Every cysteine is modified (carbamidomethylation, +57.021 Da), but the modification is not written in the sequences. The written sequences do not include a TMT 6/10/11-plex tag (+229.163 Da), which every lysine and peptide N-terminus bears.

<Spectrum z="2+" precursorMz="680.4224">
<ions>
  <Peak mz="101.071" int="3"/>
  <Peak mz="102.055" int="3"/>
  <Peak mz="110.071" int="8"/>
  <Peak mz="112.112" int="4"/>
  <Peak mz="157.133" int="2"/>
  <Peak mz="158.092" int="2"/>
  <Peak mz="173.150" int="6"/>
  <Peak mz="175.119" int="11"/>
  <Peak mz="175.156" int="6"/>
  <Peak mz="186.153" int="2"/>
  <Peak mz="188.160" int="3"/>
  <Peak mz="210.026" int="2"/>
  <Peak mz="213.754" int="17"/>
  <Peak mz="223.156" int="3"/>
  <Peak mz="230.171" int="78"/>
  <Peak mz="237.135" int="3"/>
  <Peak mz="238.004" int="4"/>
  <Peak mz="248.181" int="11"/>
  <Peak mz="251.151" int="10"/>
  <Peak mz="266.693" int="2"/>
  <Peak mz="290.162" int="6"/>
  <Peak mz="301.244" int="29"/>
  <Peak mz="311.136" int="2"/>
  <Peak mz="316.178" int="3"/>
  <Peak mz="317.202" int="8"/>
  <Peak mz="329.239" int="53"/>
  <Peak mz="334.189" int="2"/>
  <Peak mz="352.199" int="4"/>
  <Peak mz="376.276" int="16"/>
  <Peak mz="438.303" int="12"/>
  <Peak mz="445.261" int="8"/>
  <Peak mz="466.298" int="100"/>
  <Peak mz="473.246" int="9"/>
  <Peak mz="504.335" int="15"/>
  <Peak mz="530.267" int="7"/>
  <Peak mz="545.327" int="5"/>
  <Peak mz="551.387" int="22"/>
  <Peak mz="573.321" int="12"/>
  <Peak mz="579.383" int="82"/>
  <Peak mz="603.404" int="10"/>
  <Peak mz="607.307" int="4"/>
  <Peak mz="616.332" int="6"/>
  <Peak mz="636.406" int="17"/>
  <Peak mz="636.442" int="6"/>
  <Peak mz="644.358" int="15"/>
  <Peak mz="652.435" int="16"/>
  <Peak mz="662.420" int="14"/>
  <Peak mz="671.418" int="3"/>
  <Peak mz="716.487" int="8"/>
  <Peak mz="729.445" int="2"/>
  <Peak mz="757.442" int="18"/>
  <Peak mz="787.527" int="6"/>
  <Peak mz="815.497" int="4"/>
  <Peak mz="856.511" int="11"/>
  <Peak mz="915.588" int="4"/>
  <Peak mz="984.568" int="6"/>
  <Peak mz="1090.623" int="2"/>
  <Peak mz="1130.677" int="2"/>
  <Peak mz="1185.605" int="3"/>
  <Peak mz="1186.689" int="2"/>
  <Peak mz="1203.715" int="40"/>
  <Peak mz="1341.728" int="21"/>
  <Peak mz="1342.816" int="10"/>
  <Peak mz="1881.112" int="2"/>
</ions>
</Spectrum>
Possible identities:
1. SQQALVQK 0.99
Mods: only the fixed ones | Chemical formula: C54[13C]8H108N14[15N]2O17 | Error: +1.1 ppm | Matched intensity: 28% | Bond coverage: 7 of 7 | From protein: ATP synthase peripheral stalk subunit b, mitochondrial (ATP5PB, P24539) | Organism: Homo sapiens | Measured neutral mass: 1358.830 Da | Order not shown by the fragments: none
Peak labels: 101.071 Imm-Q; 230.171 cleaved tag; 317.202 b1; 376.276 y1; 445.261 b2; 504.335 y2; 545.327 a3; 573.321 b3; 603.404 y3; 644.358 b4; 671.418 parent-H2O++; 716.487 y4; 729.445 a5; 757.442 b5; 787.527 y5; 856.511 b6; 915.588 y6; 984.568 b7

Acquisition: Source organism: Homo sapiens. Digestion: trypsin. Acquisition was done on Q Exactive HF-X. The peak lists were processed by MaxQuant, which moves fragments of known charge to their 1+ m/z.